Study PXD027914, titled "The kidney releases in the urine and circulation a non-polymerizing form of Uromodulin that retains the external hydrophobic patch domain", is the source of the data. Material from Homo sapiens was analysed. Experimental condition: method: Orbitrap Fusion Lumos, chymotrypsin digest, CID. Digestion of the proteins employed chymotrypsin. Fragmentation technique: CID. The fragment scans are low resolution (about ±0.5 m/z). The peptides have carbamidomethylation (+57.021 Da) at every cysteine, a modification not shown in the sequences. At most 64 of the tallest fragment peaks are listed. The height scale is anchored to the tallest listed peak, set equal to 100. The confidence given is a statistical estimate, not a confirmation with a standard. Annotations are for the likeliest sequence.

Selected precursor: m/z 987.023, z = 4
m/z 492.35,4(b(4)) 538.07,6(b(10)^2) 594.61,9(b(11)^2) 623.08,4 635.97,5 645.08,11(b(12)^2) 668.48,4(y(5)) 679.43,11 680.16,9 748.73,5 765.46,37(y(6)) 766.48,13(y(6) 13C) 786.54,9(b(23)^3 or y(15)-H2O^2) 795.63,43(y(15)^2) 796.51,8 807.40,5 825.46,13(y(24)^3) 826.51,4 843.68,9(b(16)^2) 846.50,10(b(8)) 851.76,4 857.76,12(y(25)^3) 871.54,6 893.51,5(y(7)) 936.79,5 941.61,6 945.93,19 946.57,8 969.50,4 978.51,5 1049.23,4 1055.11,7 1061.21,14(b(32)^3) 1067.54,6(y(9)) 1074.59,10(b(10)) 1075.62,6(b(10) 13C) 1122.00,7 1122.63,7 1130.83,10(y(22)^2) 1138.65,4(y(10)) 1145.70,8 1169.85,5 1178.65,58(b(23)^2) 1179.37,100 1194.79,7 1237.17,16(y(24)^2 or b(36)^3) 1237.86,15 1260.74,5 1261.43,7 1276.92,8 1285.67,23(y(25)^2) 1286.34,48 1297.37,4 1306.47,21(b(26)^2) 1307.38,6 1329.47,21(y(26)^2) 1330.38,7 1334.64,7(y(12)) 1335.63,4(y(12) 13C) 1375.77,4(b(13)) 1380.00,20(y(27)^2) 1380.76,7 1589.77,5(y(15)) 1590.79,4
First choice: HIQIPSGIVEITSPNVGTDGRALPGTPVASSQPRFQAF (high, 99%)
Elemental formula: C175H278N50O54
Backbone bonds with an ion: 15 of 37
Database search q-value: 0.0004
Source protein: Immunoglobulin superfamily containing leucine-rich repeat protein (ISLR, O14498)